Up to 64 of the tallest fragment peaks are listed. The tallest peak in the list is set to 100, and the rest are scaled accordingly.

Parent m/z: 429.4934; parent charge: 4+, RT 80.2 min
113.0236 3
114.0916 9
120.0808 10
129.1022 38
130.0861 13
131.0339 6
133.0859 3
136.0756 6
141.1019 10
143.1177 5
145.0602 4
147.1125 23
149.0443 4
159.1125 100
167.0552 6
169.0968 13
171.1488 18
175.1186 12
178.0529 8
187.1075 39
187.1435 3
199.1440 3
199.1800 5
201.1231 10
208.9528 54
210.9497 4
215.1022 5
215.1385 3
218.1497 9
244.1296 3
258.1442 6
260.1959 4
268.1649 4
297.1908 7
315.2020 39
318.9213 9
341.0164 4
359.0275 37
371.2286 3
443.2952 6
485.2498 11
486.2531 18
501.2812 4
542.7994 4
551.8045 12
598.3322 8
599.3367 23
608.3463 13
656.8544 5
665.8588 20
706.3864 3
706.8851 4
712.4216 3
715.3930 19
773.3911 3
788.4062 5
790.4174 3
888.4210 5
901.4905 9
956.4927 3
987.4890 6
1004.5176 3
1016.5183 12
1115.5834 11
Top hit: VSVVDLTC(+57.02)RLEKPAK
Reliability: confident, 99%
Modifications: carbamidomethylation on C8 | Theoretical neutral mass: 1713.9447 Da | Error: -0.1 ppm | Share of listed intensity explained: 59% | Protein match: Glyceraldehyde-3-phosphate dehydrogenase (GAPDH, P04406) | Precursor neutral mass: 1713.944 Da | Order not fixed by the main ion series: V1-S2, C8-E11
Annotated peaks:
- y1, 147.1125
- y2, 218.1497
- y3, 315.2020
- y4, 443.2952
- y8(2+), 501.2812
- y9(2+), 551.8045
- y10(2+), 608.3463
- y11(2+), 665.8588
- y12(2+), 715.3930
- b2, 187.1075
- y1-H2O, 129.1022
- y1-NH3, 130.0861
- y2-NH3, 201.1231
- y3-H2O, 297.1908
- y9-H2O(2+), 542.7994
- y10-H2O(2+), 599.3367
- y11-H2O(2+), 656.8544
- y12-H2O(2+), 706.3864
- y12-NH3(2+), 706.8851
- b2-H2O, 169.0968
- b3-H2O, 268.1649
- a2, 159.1125
- internal-VV-CO, 171.1488
- internal-LT-CO, 187.1435
- internal-VV, 199.1440
- internal-VD, 215.1022
- internal-LT, 215.1385
- internal-EK, 258.1442
- internal-LEK, 371.2286

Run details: Species of origin: Homo sapiens. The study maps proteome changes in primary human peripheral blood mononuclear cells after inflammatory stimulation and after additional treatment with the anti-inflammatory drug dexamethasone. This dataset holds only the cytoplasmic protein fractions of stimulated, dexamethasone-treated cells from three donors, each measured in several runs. Sample conditions: material: peripheral blood mononuclear cells; treatment: inflammatory stimulation plus dexamethasone; extract: cytoplasmic proteins. The method of fragmentation was HCD.